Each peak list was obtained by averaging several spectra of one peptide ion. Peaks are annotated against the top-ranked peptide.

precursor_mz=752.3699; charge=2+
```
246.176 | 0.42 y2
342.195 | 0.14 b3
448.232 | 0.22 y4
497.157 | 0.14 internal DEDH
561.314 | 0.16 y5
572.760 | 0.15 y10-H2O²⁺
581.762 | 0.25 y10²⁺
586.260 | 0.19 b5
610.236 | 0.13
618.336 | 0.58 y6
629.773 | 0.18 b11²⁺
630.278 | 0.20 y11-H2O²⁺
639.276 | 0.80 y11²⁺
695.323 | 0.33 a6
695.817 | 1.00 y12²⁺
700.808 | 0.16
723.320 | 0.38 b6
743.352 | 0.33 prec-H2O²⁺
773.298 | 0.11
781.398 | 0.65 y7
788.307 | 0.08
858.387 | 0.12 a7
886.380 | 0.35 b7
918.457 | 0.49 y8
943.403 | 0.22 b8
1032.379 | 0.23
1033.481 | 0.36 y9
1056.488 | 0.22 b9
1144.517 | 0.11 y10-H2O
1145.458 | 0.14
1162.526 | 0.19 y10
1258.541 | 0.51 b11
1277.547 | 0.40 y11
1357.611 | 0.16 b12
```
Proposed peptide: ILDEDHYGLSDVK
Estimated confidence: very high
Could also be: none in contention
Chemical formula: C66H102N16O24
Theoretical neutral mass: 1502.7253 Da
Protein: Lon protease homolog, mitochondrial (LON2, P93648)
Protein positions: 418-430
Protein's organism: Zea mays
Order taken from the database: S10-D11

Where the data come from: This sample is of Zea mays origin. Precursors were fragmented using CID.